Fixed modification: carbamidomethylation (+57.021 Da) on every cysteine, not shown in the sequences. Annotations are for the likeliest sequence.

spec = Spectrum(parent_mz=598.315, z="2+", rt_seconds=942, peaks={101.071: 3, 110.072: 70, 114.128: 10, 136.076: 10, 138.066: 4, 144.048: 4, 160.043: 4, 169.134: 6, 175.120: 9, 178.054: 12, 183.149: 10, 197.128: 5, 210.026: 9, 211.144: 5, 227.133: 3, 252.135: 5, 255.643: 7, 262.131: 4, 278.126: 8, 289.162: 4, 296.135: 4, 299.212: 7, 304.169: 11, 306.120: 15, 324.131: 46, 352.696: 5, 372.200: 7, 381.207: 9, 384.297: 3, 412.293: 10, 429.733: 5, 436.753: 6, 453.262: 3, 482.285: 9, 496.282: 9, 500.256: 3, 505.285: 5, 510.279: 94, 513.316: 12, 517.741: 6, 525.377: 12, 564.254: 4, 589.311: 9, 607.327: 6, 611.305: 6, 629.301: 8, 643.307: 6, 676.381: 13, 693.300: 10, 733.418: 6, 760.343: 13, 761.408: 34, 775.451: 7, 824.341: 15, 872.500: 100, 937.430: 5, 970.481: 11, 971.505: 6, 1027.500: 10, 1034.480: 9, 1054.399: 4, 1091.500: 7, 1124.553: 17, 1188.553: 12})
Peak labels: y1 +R = 175.120 | y4 +PQL = 513.316 | y5 +Y = 676.381 | y6 +V = 775.451 | y7 +P = 872.500 | y7++ = 436.753 | y8++ +H = 505.285 | b3 +EGH = 324.131 | b3-H2O = 306.120 | a3 = 296.135 | prec-H2O++ = 589.311 | Imm-Q = 101.071 | Imm-H = 110.072 | Imm-Y = 136.076
Proposed peptide: EGHPVYPQLR [99%]
Elemental formula: C54H82N16O15; Calculated monoisotopic mass: 1194.6146 Da; Bonds covered: 6 of 9; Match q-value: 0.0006; Organism: Homo sapiens; Precursor neutral mass: 1194.615 Da

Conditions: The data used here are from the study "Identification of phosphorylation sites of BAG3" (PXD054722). The sample was taken from Homo sapiens. Conditions of this sample: strain: HEK293; material: cells; genotype: BAG3-FLAG + CaMKIIβ(D-S)-Myc overexpression; extract: anti-FLAG immunoprecipitate, BAG3 gel band, trypsin digest. Proteins were subjected to digestion with trypsin. Fragmentation: HCD; instrument: Q Exactive.